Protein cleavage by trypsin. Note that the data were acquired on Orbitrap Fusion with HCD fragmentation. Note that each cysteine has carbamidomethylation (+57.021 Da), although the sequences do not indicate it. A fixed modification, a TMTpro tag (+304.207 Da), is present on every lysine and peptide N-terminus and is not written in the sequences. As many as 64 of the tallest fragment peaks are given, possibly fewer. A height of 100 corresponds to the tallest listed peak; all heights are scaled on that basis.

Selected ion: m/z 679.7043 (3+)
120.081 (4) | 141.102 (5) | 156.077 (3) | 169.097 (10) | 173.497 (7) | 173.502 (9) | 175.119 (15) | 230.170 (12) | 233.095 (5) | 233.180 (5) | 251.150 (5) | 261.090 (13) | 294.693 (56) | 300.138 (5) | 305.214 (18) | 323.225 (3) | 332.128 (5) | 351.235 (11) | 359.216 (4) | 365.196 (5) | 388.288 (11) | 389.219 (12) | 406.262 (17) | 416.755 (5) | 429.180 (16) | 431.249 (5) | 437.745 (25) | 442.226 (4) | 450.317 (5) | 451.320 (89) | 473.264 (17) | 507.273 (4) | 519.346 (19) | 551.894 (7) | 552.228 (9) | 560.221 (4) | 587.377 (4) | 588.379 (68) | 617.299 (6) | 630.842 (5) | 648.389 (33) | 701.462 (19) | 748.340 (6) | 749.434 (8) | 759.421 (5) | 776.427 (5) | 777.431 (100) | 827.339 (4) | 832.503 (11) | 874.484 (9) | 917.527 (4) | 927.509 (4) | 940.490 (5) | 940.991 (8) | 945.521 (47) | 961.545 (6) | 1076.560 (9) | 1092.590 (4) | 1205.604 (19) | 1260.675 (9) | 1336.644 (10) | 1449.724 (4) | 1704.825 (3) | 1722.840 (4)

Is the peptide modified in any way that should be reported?
Negative.

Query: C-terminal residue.
K, lysine.

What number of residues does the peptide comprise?
12 residues in total.

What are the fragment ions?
{"451.320": "y1 +K", "588.379": "y2 +H", "294.693": "y2 2+", "701.462": "y3 +L", "351.235": "y3 2+", "832.503": "y4 +M", "416.755": "y4 2+", "961.545": "y5 +E", "1092.590": "y6 +M", "1260.675": "y8 +PA", "630.842": "y8 2+", "406.262": "b1 +T", "519.346": "b2 +L", "648.389": "b3 +E", "777.431": "b4 +E", "874.484": "b5 +P", "945.521": "b6 +A", "1076.560": "b7 +M", "1205.604": "b8 +E", "1336.644": "b9 +M", "1449.724": "b10 +L", "759.421": "b4-H2O", "927.509": "b6-H2O", "749.434": "a4", "917.527": "a6", "141.102": "PA-CO internal", "169.097": "PA internal", "233.095": "ME-CO internal", "251.150": "LH internal", "261.090": "ME internal", "300.138": "PAM internal", "332.128": "AME internal", "429.180": "EPAM internal", "560.221": "PAMEM internal", "305.214": "cleaved tag"}

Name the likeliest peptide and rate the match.
TLEEPAMEMLHK
How sure: very high, 99%

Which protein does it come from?
Interferon-induced GTP-binding protein Mx2 (Mx2, P18589), residues 462 to 473 (shared; other genes: 1).

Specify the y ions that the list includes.
y1, y2, y3, y4, y5, y6 and y8.

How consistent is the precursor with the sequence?
m/z (calc) = 679.7050; error = -1.0 ppm.